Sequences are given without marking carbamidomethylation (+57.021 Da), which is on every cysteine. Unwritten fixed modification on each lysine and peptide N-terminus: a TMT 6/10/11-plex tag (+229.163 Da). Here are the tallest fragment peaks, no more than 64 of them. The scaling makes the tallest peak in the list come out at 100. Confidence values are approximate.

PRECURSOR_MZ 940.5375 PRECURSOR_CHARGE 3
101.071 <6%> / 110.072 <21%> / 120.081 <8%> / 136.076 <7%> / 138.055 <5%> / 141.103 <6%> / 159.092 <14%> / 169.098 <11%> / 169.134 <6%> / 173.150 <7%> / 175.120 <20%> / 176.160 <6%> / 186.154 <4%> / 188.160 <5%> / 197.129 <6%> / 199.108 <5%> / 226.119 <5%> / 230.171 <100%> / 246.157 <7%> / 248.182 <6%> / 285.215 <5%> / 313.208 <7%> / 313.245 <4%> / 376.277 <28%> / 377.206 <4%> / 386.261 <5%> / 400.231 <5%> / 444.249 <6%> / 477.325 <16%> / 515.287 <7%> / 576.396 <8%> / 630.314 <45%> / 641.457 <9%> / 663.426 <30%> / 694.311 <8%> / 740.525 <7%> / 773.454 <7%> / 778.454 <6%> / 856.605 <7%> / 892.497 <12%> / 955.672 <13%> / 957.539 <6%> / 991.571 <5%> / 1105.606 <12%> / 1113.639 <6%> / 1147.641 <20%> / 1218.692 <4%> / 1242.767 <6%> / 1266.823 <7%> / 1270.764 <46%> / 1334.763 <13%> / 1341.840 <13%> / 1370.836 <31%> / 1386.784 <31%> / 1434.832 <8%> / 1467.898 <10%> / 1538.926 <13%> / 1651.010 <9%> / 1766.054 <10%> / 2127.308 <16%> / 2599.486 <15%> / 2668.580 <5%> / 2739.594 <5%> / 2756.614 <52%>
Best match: M[+15.9949]MAN[+0.9840]GILKVPAINVNDSVTK
Probability correct: 90%
Modified residues: oxidation on M1 and deamidation on N4
Molecular formula: C115[13C]12H218N27[15N]3O36S2
Intensity explained: 48%
Protein match: Adenosylhomocysteinase (AHCY, P23526)
Organism: Homo sapiens
Ion assignments: 230.171 (cleaved tag), 376.277 (y1), 377.206 (b1), 444.249 (b2-64), 477.325 (y2), 515.287 (b3-64), 576.396 (y3), 630.314 (b4-64), 641.457 (GILK internal), 663.426 (y4), 694.311 (b4), 778.454 (y5), 892.497 (y6), 991.571 (y7), 1105.606 (y8), 1218.692 (y9), 1270.764 (b8-64), 1334.763 (b8), 1386.784 (y11), 1651.010 (b12-64)

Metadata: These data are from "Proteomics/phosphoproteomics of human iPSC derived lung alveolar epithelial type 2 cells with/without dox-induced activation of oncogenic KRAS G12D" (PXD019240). Derived from Homo sapiens. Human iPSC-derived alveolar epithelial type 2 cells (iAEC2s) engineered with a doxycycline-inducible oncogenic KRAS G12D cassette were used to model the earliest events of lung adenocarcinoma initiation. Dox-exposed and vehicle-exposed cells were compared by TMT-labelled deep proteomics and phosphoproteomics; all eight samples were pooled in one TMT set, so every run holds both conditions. Sample conditions: strain: iPSC line with NKX2-1 GFP and SFTPC tdTomato reporters; material: iPSC-derived alveolar epithelial type 2 cells; genotype: doxycycline-inducible KRAS G12D in AAVS1; extract: whole proteome; tmt mix: doxycycline vs vehicle. Proteins were subjected to digestion with trypsin. Instrument = Q Exactive HF-X. Processing: isotope clusters collapsed and converted to charge 1; other peaks left as measured.